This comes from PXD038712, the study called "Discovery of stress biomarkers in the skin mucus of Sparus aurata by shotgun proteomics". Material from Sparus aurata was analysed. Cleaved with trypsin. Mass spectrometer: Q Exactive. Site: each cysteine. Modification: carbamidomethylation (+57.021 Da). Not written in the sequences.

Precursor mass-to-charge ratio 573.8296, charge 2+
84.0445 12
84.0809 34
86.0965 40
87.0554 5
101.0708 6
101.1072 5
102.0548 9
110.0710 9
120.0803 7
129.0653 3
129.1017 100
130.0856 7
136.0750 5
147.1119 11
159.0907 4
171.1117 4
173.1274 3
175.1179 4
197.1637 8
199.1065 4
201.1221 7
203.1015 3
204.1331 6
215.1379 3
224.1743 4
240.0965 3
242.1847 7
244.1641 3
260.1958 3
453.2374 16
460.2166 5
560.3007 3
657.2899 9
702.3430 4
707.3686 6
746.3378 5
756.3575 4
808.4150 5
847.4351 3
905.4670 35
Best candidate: KIPTFNLEGK, more likely than not or KIPTFNIEGK, less likely
I/L variants: identical fragment masses.
Ion assignments, taking the likeliest candidate: 147.1119 (y(1)), 204.1331 (y(2)), 560.3007 (y(5)), 707.3686 (y(6)), 808.4150 (y(7)), 905.4670 (y(8)), 453.2374 (y(8)^2), 242.1847 (b(2)), 129.1017 (y(1)-H2O), 130.0856 (y(1)-NH3), 224.1743 (b(2)-H2O), 101.1072 (a(1)), 460.2166 (int PTFN), 702.3430 (int PTFNLE), 84.0445 (imm E-H2O), 84.0809 (imm K-NH3), 86.0965 (imm L/I), 87.0554 (imm N), 102.0548 (imm E), 120.0803 (imm F)